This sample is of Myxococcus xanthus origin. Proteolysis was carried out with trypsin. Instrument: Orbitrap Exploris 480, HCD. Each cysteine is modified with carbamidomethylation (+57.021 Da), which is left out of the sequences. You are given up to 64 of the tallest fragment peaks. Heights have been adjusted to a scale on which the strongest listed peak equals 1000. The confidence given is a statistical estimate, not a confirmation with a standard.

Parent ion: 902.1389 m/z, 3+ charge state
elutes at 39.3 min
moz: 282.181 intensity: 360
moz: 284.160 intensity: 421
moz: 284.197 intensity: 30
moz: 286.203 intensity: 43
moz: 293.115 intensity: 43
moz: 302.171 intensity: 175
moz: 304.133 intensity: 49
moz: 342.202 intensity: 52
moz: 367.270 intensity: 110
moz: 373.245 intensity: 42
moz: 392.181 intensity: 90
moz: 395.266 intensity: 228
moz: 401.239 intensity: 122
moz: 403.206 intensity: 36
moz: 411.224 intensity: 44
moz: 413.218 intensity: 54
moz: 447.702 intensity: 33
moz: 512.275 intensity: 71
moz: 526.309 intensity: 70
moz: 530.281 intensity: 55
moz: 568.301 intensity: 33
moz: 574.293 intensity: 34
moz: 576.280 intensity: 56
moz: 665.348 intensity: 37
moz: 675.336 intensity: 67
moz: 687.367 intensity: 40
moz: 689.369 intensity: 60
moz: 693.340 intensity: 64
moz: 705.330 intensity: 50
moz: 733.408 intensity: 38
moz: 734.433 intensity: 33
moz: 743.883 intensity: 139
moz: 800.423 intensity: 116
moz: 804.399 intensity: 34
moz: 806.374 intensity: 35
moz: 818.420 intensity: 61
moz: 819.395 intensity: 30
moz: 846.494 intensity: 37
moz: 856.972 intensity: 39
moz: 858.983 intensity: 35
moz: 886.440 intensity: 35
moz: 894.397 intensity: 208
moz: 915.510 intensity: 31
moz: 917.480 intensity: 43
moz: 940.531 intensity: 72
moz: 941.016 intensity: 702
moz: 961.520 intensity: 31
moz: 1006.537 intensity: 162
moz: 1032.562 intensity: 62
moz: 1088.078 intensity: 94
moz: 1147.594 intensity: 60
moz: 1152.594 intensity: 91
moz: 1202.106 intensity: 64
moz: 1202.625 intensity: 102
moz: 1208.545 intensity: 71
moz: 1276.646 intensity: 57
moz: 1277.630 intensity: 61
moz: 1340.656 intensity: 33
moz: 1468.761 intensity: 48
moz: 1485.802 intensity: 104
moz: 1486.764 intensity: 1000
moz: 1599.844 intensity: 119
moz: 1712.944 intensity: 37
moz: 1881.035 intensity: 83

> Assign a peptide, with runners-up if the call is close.
TSIVEYMPALLPIEDADISKELEK
Assignment confidence: very strong, 99%
Close rivals: nothing close

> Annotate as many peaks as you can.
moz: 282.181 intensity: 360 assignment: PAL internal
moz: 284.160 intensity: 421 assignment: b3-H2O
moz: 284.197 intensity: 30 assignment: unassigned
moz: 286.203 intensity: 43 assignment: unassigned
moz: 293.115 intensity: 43 assignment: EY internal
moz: 302.171 intensity: 175 assignment: b3
moz: 304.133 intensity: 49 assignment: unassigned
moz: 342.202 intensity: 52 assignment: IVE internal
moz: 367.270 intensity: 110 assignment: unassigned
moz: 373.245 intensity: 42 assignment: a4
moz: 392.181 intensity: 90 assignment: VEY internal
moz: 395.266 intensity: 228 assignment: PALL internal
moz: 401.239 intensity: 122 assignment: b4
moz: 403.206 intensity: 36 assignment: unassigned
moz: 411.224 intensity: 44 assignment: unassigned
moz: 413.218 intensity: 54 assignment: unassigned
moz: 447.702 intensity: 33 assignment: unassigned
moz: 512.275 intensity: 71 assignment: b5-H2O
moz: 526.309 intensity: 70 assignment: unassigned
moz: 530.281 intensity: 55 assignment: b5
moz: 568.301 intensity: 33 assignment: unassigned
moz: 574.293 intensity: 34 assignment: y10++
moz: 576.280 intensity: 56 assignment: unassigned
moz: 665.348 intensity: 37 assignment: a6
moz: 675.336 intensity: 67 assignment: b6-H2O
moz: 687.367 intensity: 40 assignment: unassigned
moz: 689.369 intensity: 60 assignment: unassigned
moz: 693.340 intensity: 64 assignment: b6
moz: 705.330 intensity: 50 assignment: unassigned
moz: 733.408 intensity: 38 assignment: y6
moz: 734.433 intensity: 33 assignment: unassigned
moz: 743.883 intensity: 139 assignment: y13++
moz: 800.423 intensity: 116 assignment: y14++
moz: 804.399 intensity: 34 assignment: unassigned
moz: 806.374 intensity: 35 assignment: b7-H2O
moz: 818.420 intensity: 61 assignment: unassigned
moz: 819.395 intensity: 30 assignment: unassigned
moz: 846.494 intensity: 37 assignment: y7
moz: 856.972 intensity: 39 assignment: y15++
moz: 858.983 intensity: 35 assignment: unassigned
moz: 886.440 intensity: 35 assignment: unassigned
moz: 894.397 intensity: 208 assignment: unassigned
moz: 915.510 intensity: 31 assignment: unassigned
moz: 917.480 intensity: 43 assignment: unassigned
moz: 940.531 intensity: 72 assignment: unassigned
moz: 941.016 intensity: 702 assignment: y17++
moz: 961.520 intensity: 31 assignment: y8
moz: 1006.537 intensity: 162 assignment: y18++
moz: 1032.562 intensity: 62 assignment: y9
moz: 1088.078 intensity: 94 assignment: y19++
moz: 1147.594 intensity: 60 assignment: y10
moz: 1152.594 intensity: 91 assignment: y20++
moz: 1202.106 intensity: 64 assignment: y21++
moz: 1202.625 intensity: 102 assignment: unassigned
moz: 1208.545 intensity: 71 assignment: unassigned
moz: 1276.646 intensity: 57 assignment: y11
moz: 1277.630 intensity: 61 assignment: unassigned
moz: 1340.656 intensity: 33 assignment: unassigned
moz: 1468.761 intensity: 48 assignment: y13-H2O
moz: 1485.802 intensity: 104 assignment: unassigned
moz: 1486.764 intensity: 1000 assignment: y13
moz: 1599.844 intensity: 119 assignment: y14
moz: 1712.944 intensity: 37 assignment: y15
moz: 1881.035 intensity: 83 assignment: y17

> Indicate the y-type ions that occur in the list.
y6, y7, y8, y9, y10, y11, y13, y14, y15, y17, y18, y19, y20 and y21.

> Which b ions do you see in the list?
b3, b4, b5 and b6.

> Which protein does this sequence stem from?
Dihydrolipoyl dehydrogenase (lpdA, A0A7Y4II74), residues 200 to 223.